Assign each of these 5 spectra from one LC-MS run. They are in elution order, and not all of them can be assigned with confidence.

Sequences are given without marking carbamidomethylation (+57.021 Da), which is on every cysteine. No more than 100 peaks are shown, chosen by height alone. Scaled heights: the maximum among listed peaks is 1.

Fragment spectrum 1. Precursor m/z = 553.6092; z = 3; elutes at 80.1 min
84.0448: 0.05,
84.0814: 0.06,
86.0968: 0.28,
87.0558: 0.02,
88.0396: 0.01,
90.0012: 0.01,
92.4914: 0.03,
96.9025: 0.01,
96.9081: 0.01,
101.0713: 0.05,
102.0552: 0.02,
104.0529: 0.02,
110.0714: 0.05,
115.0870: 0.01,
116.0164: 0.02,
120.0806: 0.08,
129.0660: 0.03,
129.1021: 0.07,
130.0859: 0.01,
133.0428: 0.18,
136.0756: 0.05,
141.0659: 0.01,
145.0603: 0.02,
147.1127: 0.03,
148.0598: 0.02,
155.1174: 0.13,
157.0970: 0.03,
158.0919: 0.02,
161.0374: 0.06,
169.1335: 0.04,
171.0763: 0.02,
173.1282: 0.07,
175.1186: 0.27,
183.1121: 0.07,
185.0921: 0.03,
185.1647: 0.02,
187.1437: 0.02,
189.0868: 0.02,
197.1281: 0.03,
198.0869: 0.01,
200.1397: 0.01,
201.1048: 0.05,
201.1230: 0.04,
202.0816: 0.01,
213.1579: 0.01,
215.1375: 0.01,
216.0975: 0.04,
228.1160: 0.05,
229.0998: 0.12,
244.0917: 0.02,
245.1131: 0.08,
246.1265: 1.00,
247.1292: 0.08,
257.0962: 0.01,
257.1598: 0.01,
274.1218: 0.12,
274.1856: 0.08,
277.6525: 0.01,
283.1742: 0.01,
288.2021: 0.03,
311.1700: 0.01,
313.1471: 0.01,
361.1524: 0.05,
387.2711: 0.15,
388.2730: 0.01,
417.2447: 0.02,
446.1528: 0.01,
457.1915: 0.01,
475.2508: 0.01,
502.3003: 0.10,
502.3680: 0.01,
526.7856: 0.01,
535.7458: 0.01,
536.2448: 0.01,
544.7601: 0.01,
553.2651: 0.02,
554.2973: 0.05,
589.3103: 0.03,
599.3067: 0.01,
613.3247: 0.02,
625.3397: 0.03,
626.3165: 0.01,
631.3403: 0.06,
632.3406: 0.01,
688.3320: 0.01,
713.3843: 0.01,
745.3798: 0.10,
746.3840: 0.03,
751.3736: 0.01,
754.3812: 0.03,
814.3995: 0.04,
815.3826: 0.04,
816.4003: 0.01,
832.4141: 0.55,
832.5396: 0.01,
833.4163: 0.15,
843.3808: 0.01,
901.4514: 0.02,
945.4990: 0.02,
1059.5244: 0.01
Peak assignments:
mz,ion
175.1186,y1
288.2021,y2
417.2447,y3
277.6525,y4 2+
625.3397,y5
754.3812,y6
901.4514,y7
1059.5244,y9
688.3320,y13 2+
197.1281,b2
158.0919,y1-NH3
169.1335,a2
84.0448,immonium E-H2O
86.0968,immonium L/I
102.0552,immonium E
110.0714,immonium H
120.0806,immonium F
Best match: VPSGASTGTFEAHELR
Match confidence: 0.99
Chemical formula: C71H111N21O25
Share of listed intensity explained: 18%
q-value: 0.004

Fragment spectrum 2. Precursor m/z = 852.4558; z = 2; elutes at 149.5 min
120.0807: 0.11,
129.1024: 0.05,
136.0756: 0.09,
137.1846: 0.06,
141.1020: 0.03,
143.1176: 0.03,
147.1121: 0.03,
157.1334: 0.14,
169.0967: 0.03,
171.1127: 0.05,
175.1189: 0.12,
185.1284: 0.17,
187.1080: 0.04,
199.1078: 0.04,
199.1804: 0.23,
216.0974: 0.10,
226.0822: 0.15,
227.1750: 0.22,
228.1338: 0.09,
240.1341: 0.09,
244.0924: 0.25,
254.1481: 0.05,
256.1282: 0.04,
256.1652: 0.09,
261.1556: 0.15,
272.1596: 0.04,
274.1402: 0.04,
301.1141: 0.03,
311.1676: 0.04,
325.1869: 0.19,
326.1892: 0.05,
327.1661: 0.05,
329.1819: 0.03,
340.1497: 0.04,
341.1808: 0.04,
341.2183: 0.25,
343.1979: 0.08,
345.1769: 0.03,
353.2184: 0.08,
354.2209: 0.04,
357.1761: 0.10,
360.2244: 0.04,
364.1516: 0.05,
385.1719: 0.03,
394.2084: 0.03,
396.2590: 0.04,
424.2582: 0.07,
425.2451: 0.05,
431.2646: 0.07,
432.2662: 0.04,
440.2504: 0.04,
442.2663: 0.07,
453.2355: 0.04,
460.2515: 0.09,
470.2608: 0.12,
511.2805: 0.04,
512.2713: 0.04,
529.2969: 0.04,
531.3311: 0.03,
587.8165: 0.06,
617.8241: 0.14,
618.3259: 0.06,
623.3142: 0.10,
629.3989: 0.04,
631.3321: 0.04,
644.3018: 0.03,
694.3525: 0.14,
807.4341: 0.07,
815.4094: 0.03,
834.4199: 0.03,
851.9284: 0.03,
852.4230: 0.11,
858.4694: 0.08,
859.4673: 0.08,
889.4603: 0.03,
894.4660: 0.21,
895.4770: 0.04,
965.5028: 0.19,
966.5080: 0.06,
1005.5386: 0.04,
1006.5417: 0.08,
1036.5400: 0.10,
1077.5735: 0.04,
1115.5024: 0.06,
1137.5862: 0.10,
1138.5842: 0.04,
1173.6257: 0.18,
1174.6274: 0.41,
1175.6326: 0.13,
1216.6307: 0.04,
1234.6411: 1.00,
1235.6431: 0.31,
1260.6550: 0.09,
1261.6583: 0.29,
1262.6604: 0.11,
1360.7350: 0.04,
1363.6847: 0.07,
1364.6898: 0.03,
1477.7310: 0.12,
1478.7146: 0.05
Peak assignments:
mz,ion
175.1189,y1
460.2515,y4
623.3142,y5
694.3525,y6
807.4341,y7
894.4660,y8
965.5028,y9
1036.5400,y10
1137.5862,y11
1234.6411,y12
617.8241,y12 2+
1363.6847,y13
1477.7310,y14
227.1750,b2
341.2183,b3
470.2608,b4
1216.6307,y12-H2O
453.2355,b4-NH3
199.1804,a2
442.2663,a4
143.1176,int. GL-CO
157.1334,int. LA-CO
171.1127,int. GL
185.1284,int. LA
199.1078,int. PT
216.0974,int. NE-CO
226.0822,int. NE-H2O
228.1338,int. IN
244.0924,int. NE
254.1481,int. ASL-H2O
272.1596,int. ASL
341.1808,int. PTAA
343.1979,int. AASL
357.1761,int. INE
136.0756,immonium Y
618.3259,y12 2+ isotope
895.4770,y8 isotope
966.5080,y9 isotope
1138.5842,y11 isotope
1235.6431,y12 isotope
1364.6898,y13 isotope
Best match: IINEPTAASLAYGLDR
Match confidence: 0.65
Other candidates: ILNEPTAASLAYGLDR (0.30)

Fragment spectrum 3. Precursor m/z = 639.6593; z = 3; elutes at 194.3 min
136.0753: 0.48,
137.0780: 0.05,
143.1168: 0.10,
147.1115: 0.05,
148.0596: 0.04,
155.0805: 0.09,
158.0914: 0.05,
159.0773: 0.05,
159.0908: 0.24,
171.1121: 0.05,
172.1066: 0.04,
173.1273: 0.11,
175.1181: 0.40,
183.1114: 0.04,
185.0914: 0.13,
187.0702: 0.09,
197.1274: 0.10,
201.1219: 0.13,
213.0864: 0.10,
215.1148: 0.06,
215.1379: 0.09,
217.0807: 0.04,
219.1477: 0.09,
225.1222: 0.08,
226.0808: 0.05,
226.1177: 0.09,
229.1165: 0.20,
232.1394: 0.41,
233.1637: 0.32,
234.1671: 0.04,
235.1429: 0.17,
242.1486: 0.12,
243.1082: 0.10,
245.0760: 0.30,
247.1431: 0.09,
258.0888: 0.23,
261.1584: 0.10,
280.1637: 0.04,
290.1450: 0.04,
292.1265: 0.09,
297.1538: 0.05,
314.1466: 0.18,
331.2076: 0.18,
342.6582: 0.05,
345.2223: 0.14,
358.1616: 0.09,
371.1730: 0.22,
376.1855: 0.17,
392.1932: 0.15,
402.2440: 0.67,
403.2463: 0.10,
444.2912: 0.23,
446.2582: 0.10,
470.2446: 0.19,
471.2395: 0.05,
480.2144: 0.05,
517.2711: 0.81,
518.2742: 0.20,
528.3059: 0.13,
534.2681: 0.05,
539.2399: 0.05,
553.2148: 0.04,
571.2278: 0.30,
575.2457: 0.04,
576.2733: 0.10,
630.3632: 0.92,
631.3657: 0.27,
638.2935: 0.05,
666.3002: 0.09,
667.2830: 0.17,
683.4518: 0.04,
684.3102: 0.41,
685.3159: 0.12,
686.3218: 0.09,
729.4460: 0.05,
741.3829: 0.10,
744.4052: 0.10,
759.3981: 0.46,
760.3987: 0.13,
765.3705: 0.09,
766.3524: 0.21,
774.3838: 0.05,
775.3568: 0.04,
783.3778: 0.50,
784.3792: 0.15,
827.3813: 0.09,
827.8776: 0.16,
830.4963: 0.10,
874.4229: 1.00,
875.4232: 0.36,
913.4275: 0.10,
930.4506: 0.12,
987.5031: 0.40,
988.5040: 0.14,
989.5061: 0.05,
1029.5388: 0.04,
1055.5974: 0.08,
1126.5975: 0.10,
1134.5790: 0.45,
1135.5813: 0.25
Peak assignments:
mz,ion
175.1181,y1
232.1394,y2
331.2076,y3
402.2440,y4
517.2711,y5
759.3981,y7
874.4229,y8
987.5031,y9
1134.5790,y10
243.1082,b2
314.1466,b3
571.2278,b5
684.3102,b6
783.3778,b7
930.4506,b8
158.0914,y1-NH3
741.3829,y7-H2O
226.0808,b2-NH3
553.2148,b5-H2O
666.3002,b6-H2O
667.2830,b6-NH3
765.3705,b7-H2O
766.3524,b7-NH3
913.4275,b8-NH3
215.1148,a2
143.1168,int. AV-CO
159.0773,int. DA-CO
171.1121,int. AV
187.0702,int. DA
201.1219,int. ID-CO
217.0807,int. DE-CO
219.1477,int. VF-CO
229.1165,int. ID
233.1637,int. FI-CO
245.0760,int. DE
247.1431,int. VF
258.0888,int. PC
261.1584,int. FI
358.1616,int. IDE
371.1730,int. PCI
376.1855,int. FID
470.2446,int. PCIV
471.2395,int. IDEI
234.1671,int. FI-CO isotope
403.2463,y4 isotope
518.2742,y5 isotope
685.3159,b6 isotope
686.3218,b6 2nd isotope
760.3987,y7 isotope
784.3792,b7 isotope
875.4232,y8 isotope
988.5040,y9 isotope
989.5061,y9 2nd isotope
1135.5813,y10 isotope
Best match: QNAPCIVFIDEIDAVGR
Match confidence: 0.99
Chemical formula: C83H133N23O27S
Share of listed intensity explained: 68%
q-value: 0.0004

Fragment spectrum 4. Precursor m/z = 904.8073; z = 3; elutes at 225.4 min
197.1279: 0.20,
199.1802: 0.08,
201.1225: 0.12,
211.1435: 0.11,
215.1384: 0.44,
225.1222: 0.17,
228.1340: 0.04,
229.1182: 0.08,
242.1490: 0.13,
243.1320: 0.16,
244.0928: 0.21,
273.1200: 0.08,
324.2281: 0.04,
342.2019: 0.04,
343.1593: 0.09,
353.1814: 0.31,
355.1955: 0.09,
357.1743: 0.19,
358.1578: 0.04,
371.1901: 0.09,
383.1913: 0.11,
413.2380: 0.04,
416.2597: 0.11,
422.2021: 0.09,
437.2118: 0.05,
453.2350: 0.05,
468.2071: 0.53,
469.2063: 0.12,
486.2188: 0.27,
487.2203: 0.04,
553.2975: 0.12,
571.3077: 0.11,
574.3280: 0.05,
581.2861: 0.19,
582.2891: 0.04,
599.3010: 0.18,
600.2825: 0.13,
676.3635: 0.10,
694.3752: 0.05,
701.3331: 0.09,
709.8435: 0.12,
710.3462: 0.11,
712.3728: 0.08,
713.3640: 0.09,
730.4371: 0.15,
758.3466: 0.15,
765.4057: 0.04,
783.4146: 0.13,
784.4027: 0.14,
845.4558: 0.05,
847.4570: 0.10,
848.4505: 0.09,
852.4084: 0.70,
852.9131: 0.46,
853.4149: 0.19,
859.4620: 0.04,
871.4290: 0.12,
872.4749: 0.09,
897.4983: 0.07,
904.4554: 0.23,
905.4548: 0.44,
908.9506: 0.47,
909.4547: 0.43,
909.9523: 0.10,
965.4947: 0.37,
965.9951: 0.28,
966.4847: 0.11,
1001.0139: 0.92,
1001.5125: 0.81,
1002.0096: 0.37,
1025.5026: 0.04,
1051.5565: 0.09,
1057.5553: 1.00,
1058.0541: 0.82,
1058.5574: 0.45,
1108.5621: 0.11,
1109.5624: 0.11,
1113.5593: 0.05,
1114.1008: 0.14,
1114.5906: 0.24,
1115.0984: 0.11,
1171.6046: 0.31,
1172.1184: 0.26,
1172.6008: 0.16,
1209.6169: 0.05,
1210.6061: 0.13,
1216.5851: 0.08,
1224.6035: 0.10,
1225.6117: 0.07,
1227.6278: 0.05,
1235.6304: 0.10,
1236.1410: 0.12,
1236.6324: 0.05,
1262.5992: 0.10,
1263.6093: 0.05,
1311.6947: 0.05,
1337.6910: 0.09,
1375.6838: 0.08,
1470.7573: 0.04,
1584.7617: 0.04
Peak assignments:
mz,ion
574.3280,y5
730.4371,y6
845.4558,y7
709.8435,y12 2+
852.4084,y15 2+
908.9506,y16 2+
965.4947,y17 2+
1001.0139,y18 2+
1057.5553,y19 2+
1114.1008,y20 2+
1171.6046,y21 2+
1235.6304,y22 2+
243.1320,b2
371.1901,b3
486.2188,b4
599.3010,b5
783.4146,b7
701.3331,y12-NH3 2+
758.3466,y13-H2O 2+
225.1222,b2-H2O
353.1814,b3-H2O
468.2071,b4-H2O
581.2861,b5-H2O
694.3752,b6-H2O
765.4057,b7-H2O
215.1384,a2
571.3077,a5
201.1225,int. LS
229.1182,int. DI
242.1490,int. LQ
244.0928,int. QD
342.2019,int. DII
357.1743,int. LQD
358.1578,int. LDE
413.2380,int. DIIA
469.2063,b4-H2O isotope
487.2203,b4 isotope
582.2891,b5-H2O isotope
710.3462,y12 2+ isotope
852.9131,y15 2+ isotope
853.4149,y15 2+ 2nd isotope
909.4547,y16 2+ isotope
909.9523,y16 2+ 2nd isotope
965.9951,y17 2+ isotope
1001.5125,y18 2+ isotope
1002.0096,y18 2+ 2nd isotope
1058.0541,y19 2+ isotope
1058.5574,y19 2+ 2nd isotope
1236.1410,y22 2+ isotope
1236.6324,y22 2+ 2nd isotope
Best match: ELQDIIAILGLDELSEDDRQTVAR
Match confidence: 0.99
Chemical formula: C115H194N32O43
Share of listed intensity explained: 71%
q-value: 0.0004

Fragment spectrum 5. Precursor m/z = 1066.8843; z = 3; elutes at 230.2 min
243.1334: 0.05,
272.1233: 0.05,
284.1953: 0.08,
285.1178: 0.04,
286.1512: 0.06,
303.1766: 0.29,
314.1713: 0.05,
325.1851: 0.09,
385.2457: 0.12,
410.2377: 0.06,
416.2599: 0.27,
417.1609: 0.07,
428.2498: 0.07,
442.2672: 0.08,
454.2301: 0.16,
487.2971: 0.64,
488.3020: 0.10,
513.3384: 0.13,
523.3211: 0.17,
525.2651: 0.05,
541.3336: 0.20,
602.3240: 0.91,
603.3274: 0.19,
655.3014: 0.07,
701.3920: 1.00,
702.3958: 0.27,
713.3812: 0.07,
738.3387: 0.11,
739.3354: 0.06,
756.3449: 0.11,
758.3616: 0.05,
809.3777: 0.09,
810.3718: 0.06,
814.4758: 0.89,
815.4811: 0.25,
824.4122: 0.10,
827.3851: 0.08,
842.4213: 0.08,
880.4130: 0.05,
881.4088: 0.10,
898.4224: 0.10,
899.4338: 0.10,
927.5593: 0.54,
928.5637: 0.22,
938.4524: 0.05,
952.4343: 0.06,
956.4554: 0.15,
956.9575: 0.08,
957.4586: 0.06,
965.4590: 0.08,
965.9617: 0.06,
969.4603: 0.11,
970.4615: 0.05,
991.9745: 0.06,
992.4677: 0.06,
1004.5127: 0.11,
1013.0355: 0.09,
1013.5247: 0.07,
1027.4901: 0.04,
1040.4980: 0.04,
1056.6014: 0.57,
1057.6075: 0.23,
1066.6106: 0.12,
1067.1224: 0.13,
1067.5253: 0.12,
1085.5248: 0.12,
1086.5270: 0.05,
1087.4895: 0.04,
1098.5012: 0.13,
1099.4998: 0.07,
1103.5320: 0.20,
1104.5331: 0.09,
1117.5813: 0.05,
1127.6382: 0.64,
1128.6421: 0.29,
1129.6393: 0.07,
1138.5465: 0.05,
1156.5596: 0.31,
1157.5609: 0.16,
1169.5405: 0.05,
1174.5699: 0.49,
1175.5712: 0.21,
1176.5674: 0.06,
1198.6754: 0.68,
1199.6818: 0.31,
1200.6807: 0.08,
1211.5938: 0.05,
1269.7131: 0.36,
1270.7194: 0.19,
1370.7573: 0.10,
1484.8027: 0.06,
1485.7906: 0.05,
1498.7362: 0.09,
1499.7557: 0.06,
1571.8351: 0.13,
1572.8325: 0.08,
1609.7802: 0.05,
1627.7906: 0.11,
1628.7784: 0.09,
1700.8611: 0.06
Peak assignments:
mz,ion
303.1766,y2
416.2599,y3
487.2971,y4
602.3240,y5
701.3920,y6
814.4758,y7
927.5593,y8
1056.6014,y9
1127.6382,y10
1198.6754,y11
1269.7131,y12
1370.7573,y13
1484.8027,y14
1571.8351,y15
1700.8611,y16
1013.0355,y19 2+
284.1953,b3
385.2457,b4
442.2672,b5
541.3336,b6
713.3812,b8
842.4213,b9
1103.5320,b12
1174.5699,b13
1498.7362,b16
1627.7906,b17
286.1512,y2-NH3
1004.5127,y19-NH3 2+
523.3211,b6-H2O
824.4122,b9-H2O
938.4524,b11-H2O
1085.5248,b12-H2O
1156.5596,b13-H2O
1609.7802,b17-H2O
513.3384,a6
243.1334,int. LE
272.1233,int. VGD
314.1713,int. AEL
325.1851,int. PNL
454.2301,int. PNLE
655.3014,int. PNLESN
488.3020,y4 isotope
603.3274,y5 isotope
702.3958,y6 isotope
815.4811,y7 isotope
928.5637,y8 isotope
1057.6075,y9 isotope
1086.5270,b12-H2O isotope
1104.5331,b12 isotope
1128.6421,y10 isotope
1129.6393,y10 2nd isotope
1157.5609,b13-H2O isotope
1175.5712,b13 isotope
1176.5674,b13 2nd isotope
1199.6818,y11 isotope
1200.6807,y11 2nd isotope
1270.7194,y12 isotope
1572.8325,y15 isotope
Best match: GLLTGVGDEGGFAPNLESNTAAAELLVDAIQR
Match confidence: 0.99
Chemical formula: C138H224N38O49
Share of listed intensity explained: 81%
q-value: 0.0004

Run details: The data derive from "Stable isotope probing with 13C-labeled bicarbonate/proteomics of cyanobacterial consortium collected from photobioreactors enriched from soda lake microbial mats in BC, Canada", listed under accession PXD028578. Sampled organism(s): Phormidium sp. OSCR. Sample details: material: cell pellet; treatment: 13C-bicarbonate (2% 13C); setting: stirred photobioreactor, 16:8 h light:dark. The digestion used trypsin. Fragment spectra were generated by HCD and measured on Q Exactive.